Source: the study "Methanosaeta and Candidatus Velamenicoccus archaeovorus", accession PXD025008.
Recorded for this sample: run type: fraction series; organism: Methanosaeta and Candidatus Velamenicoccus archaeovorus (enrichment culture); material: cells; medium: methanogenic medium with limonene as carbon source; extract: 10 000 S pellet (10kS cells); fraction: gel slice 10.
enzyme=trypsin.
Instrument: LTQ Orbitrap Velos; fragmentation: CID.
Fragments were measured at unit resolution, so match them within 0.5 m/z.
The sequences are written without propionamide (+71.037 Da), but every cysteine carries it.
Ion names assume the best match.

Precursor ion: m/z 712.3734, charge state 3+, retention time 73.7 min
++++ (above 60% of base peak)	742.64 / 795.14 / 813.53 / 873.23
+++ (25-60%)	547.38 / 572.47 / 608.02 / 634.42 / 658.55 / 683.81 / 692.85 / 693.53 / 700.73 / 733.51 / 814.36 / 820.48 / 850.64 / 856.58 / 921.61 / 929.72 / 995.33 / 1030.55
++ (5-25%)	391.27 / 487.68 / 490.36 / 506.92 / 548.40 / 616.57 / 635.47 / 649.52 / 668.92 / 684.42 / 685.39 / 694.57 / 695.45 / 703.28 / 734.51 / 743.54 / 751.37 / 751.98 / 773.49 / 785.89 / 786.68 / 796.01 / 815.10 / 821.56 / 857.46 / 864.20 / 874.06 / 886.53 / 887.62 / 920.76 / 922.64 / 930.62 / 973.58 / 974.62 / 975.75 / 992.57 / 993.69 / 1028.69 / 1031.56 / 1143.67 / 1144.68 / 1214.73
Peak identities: 391.27 is y3, 490.36 is y4, 506.92 is b10-H2O++, 547.38 is y5, 548.40 is y5 isotope, 572.47 is b11++, 608.02 is b12++, 634.42 is y6, 635.47 is y6 isotope, 649.52 is b13-H2O++, 658.55 is b13++, 684.42 is b6-H2O, 692.85 is b14-H2O++, 733.51 is y7, 734.51 is y7 isotope, 742.64 is b15-H2O++, 751.37 is b15++, 773.49 is b7, 785.89 is b16-H2O++, 795.14 is b16++, 820.48 is y8, 821.56 is y8 isotope, 864.20 is b18-H2O++, 873.23 is b18++, 886.53 is b8, 887.62 is b8 isotope, 920.76 is b19-H2O++, 921.61 is y9, 922.64 is y9 isotope, 929.72 is b19++, 973.58 is b9, 974.62 is y10-H2O, 975.75 is y10-H2O isotope, 992.57 is y10, 993.69 is y10 isotope, 995.33 is b20++, 1030.55 is b10, 1031.56 is b10 isotope, 1143.67 is b11, 1214.73 is b12
First choice: IPETM[+15.9949]NAISGLATSVSGVLMK
Conf.: 99%
Chemical formula: C91H159N23O31S2
Monoisotopic mass: 2134.1014 Da
Bonds covered: 14 of 20
Measured neutral mass: 2134.098 Da
Order not fixed by the main ion series: I1-A7